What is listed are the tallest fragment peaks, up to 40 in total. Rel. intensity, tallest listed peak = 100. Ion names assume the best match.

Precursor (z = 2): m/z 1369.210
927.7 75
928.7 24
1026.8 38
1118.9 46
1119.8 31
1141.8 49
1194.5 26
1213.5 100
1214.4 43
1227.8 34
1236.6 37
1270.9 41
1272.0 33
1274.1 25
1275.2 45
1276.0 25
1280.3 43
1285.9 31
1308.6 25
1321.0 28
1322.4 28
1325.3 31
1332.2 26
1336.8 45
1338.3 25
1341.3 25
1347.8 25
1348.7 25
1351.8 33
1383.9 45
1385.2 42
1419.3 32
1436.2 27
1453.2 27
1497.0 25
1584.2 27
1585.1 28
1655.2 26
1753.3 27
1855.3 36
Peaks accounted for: y8 at 927.7; y9 at 1026.8; y10 at 1141.8; y11 at 1270.9; y12 at 1383.9; y13 at 1497.0; y14 at 1584.2; y15 at 1655.2; y17 at 1855.3; y23++ at 1213.5; y8 M+1 at 928.7; y11 M+1 at 1272.0; y14 M+1 at 1585.1
Sequences that fit: {"LGAATTLSPAEAASLLEDVGFAYVSQR": "fairly confident, 90%"}
Elemental formula: C121H193N31O41; Calculated monoisotopic mass: 2736.3970 Da; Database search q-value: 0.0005; Precursor neutral mass: 2736.405 Da; Stretches of unproven order: L1-A4, T5-A10, E11-A12, G20-R27

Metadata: The sample under study is from Selaginella moellendorffii. Sample conditions: run type: fraction series; material: green tissue; extract: native protein extract, size exclusion chromatography; fraction: SEC fraction 26. Enzyme: trypsin. Analysis was carried out on Orbitrap Fusion Lumos. Low-resolution MS/MS; allow 0.5 m/z on fragment masses.